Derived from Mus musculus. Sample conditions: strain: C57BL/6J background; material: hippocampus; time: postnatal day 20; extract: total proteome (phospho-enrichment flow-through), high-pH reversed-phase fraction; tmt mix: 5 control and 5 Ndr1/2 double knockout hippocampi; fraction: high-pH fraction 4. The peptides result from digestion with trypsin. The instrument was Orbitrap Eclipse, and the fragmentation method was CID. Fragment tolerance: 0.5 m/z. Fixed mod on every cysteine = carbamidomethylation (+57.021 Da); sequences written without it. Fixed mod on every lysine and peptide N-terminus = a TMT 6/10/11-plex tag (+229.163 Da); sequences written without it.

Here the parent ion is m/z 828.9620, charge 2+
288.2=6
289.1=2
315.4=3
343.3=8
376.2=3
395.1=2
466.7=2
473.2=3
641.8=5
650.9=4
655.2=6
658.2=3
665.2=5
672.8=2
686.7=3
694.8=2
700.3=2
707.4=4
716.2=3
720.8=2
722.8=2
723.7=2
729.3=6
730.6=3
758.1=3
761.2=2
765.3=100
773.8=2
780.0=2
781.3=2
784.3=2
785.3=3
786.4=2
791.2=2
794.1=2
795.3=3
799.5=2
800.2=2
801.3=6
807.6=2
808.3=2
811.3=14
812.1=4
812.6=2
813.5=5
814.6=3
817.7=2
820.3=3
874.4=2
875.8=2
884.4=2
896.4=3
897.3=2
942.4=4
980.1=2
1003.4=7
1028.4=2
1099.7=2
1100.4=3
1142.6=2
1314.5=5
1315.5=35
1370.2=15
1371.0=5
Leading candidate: IPEMLQAEIDLR
Certainty: leaning, 65%
Runners-up: something else - doubtful, 35%
Measured neutral mass: 1655.909 Da
Matched peaks:
mz,ion
288.2,y2
343.3,b1
813.5,b5
315.4,a1
814.6,b5 iso1